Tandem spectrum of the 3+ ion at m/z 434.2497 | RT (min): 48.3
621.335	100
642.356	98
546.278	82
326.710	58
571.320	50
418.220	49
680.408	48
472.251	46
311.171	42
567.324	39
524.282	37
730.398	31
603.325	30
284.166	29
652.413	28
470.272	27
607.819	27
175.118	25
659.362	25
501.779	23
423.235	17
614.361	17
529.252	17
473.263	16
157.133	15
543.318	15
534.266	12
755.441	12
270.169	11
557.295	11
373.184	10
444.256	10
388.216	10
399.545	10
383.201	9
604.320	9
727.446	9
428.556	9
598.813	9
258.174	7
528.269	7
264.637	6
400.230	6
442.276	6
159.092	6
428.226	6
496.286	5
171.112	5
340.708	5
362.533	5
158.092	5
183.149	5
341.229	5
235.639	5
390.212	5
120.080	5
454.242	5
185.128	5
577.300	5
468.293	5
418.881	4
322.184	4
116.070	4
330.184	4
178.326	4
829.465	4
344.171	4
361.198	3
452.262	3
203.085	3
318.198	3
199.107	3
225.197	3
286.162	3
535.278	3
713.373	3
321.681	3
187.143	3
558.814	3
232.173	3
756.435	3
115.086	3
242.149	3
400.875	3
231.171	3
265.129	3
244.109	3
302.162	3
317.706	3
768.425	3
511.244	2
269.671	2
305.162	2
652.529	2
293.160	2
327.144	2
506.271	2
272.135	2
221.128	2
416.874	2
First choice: ALREPLPTTFR
Posterior probability: 0.99
Modifications: none
Precursor mass error: -2.0 ppm
Matched intensity: 41%
Backbone bonds with an ion: 9 of 10
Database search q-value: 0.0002
Stretches of unproven order: A1-L2
Annotation: 120.08: F immonium, 157.13: a2+, 158.09: y1-NH3+, 175.12: y1+, 185.13: b2+, 235.64: b4++, 284.17: b5++, 302.16: y5-H2O++, 305.16: y2-NH3+, 311.17: y5++, 322.18: y2+, 340.71: b6++, 341.23: b3+, 383.20: int REP, 423.24: y3+, 442.28: a4+, 452.26: b4-H2O+, 470.27: b4+, 472.25: y8-NH3++, 496.29: int LREP, 506.27: y4-H2O+, 524.28: y4+, 558.81: y9++, 567.32: b5+, 603.33: y5-H2O+, 621.34: y5+, 652.41: a6+, 680.41: b6+

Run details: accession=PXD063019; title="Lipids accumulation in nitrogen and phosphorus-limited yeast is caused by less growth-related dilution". The study covers Yarrowia lipolytica and Rhodotorula toruloides. The sample: strain: IFO0880; material: cells; method: label-free data-dependent acquisition, Orbitrap Fusion Lumos. The digesting enzyme was trypsin. Fragmentation technique: HCD.